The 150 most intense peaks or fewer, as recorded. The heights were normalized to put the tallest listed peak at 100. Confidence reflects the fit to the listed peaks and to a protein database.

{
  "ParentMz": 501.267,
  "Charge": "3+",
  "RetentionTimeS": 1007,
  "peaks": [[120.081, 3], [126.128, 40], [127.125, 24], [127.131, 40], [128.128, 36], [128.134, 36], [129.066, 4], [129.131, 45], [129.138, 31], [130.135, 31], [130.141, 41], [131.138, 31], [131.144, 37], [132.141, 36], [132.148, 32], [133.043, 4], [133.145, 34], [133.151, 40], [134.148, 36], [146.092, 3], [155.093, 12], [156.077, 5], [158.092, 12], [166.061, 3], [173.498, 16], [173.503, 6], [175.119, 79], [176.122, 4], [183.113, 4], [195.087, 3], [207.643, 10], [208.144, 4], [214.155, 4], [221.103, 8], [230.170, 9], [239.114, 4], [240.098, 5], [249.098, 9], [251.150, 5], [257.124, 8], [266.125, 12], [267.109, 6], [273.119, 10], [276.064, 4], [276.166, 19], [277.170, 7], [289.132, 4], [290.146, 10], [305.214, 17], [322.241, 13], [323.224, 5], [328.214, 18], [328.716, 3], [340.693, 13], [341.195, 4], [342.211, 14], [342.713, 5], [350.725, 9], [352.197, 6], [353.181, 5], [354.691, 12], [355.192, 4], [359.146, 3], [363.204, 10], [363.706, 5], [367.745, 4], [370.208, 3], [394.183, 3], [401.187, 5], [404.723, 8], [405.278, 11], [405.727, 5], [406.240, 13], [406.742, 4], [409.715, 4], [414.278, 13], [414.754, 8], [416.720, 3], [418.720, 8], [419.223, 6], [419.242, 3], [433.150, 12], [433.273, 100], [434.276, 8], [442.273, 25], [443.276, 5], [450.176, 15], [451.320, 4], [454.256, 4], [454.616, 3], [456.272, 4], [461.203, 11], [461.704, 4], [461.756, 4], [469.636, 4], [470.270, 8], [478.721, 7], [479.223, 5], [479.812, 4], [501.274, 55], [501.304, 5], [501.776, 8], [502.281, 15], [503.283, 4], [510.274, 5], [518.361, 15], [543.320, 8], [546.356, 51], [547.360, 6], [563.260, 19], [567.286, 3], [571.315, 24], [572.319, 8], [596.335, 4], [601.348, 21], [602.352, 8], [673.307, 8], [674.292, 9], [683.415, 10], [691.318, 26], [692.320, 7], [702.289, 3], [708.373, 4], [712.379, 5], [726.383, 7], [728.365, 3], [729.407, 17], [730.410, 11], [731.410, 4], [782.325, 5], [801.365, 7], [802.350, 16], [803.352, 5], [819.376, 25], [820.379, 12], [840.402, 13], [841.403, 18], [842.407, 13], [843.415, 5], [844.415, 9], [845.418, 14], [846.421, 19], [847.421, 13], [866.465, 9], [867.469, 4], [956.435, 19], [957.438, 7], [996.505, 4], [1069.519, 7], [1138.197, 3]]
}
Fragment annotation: 175.119 y1, 290.146 y2, 450.176 y3, 563.260 y4, 691.318 y5, 819.376 y6, 956.435 y7, 478.721 y7++, 1069.519 y8, 433.273 b1, 546.356 b2, 683.415 b3, 342.211 b3++, 406.240 b4++, 470.270 b5++, 158.092 y1-NH3, 273.119 y2-NH3, 433.150 y3-NH3, 673.307 y5-H2O, 674.292 y5-NH3, 801.365 y6-H2O, 802.350 y6-NH3, 401.187 y6-H2O++, 461.756 b5-NH3++, 405.278 a1, 518.361 a2, 251.150 int. IH, 257.124 int. QQ, 266.125 int. HQ, 276.064 int. C[+57.0215]D, 370.208 int. QQL, 394.183 int. HQQ, 133.043 C(cam) immonium, 305.214 intact tag, 126.128 tag reporter, 127.125 tag reporter, 127.131 tag reporter, 128.128 tag reporter, 128.134 tag reporter, 129.131 tag reporter, 129.138 tag reporter, 130.135 tag reporter, 130.141 tag reporter, 131.138 tag reporter, 131.144 tag reporter, 132.141 tag reporter, 132.148 tag reporter, 133.145 tag reporter, 133.151 tag reporter, 134.148 tag reporter, 176.122 y1 isotope, 342.713 b3++ isotope, 406.742 b4++ isotope, 434.276 b1 isotope, 479.223 y7++ isotope, 547.360 b2 isotope, 692.320 y5 isotope, 803.352 y6-NH3 isotope, 820.379 y6 isotope, 957.438 y7 isotope
Likeliest peptide: [+304.2071]-QIHQQLC[+57.0215]DR [very high]
PTMs: a TMTpro tag on the N-terminus and carbamidomethylation on C7
Explained intensity: 62%
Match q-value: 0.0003
Neutral mass: 1500.779 Da
Order not fixed by the main ion series: none

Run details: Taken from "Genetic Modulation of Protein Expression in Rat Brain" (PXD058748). The sample analysed here came from Rattus norvegicus. Conditions of this sample: material: whole brain. Peptides were generated by digestion with trypsin. The spectra come from Orbitrap Fusion, and fragmentation was by HCD.